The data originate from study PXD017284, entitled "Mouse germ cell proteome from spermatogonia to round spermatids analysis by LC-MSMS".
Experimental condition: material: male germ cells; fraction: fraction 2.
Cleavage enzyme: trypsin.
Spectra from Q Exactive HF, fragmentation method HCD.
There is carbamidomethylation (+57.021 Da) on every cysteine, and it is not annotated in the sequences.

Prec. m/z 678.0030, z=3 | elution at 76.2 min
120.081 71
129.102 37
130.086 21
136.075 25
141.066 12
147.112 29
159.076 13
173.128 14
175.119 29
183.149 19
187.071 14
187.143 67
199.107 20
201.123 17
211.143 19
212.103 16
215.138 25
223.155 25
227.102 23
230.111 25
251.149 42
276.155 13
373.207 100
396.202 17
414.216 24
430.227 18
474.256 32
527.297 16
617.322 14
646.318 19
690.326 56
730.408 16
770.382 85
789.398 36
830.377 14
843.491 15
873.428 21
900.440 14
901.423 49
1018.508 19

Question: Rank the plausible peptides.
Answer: HLYLQDMLTQVSETPEK
Conf.: very high
Could also be: none

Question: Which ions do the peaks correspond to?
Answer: 147.112 = y1, 276.155 = y2, 373.207 = y3, 474.256 = y4, 690.326 = y6, 789.398 = y7, 1018.508 = y9, 251.149 = b2, 414.216 = b3, 527.297 = b4, 770.382 = b6, 901.423 = b7, 129.102 = y1-H2O, 130.086 = y1-NH3, 396.202 = b3-H2O, 223.155 = a2, 873.428 = a7, 187.143 = internal-LT-CO, 199.107 = internal-TP, 212.103 = internal-TQ-H2O, 215.138 = internal-LT, 227.102 = internal-PE, 230.111 = internal-TQ, 136.075 = imm. Y